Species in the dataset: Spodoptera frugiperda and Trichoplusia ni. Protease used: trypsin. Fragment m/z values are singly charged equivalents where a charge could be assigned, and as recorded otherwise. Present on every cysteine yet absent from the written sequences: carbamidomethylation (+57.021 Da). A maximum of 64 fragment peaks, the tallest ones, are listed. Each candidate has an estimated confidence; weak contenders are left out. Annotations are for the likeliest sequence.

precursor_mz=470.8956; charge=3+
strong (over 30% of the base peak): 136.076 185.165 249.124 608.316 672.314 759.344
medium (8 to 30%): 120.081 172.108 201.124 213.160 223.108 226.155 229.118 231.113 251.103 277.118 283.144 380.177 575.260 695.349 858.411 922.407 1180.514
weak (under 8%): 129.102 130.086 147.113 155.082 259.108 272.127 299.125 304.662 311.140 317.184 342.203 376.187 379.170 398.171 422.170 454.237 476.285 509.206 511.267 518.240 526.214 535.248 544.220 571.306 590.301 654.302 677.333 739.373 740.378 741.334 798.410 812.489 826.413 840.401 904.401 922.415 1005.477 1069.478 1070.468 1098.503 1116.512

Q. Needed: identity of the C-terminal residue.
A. Residue: lysine (K).

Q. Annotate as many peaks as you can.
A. y1 at 147.113 | y4 at 518.240 | y5 at 575.260 | y6 at 672.314 | y7 at 759.344 | y7²⁺ at 380.177 | y8 at 922.407 | y9 at 1069.478 | y9²⁺ at 535.248 | b2 at 213.160 | b3 at 342.203 | b6 at 739.373 | y1-H2O at 129.102 | y1-NH3 at 130.086 | y2-NH3 at 277.118 | y3-CH4SO at 317.184 | y6-CH4SO at 608.316 | y6-H2O at 654.302 | y7-CH4SO at 695.349 | y7-H2O at 741.334 | y8-CH4SO at 858.411 | y8-H2O at 904.401 | y9-CH4SO at 1005.477 | y10-H2O at 1180.514 | a2 at 185.165 | internal PG at 155.082 | internal VE-CO at 201.124 | internal YS-CO at 223.108 | internal VE at 229.118 | internal YS at 251.103 | internal FY-CO at 283.144 | internal FY at 311.140 | internal VEF at 376.187 | internal SPGH at 379.170 | internal FYS at 398.171 | immonium F at 120.081 | immonium Y at 136.076

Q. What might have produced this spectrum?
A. LVEFYSPGHSM[Oxidation]K
Match confidence: high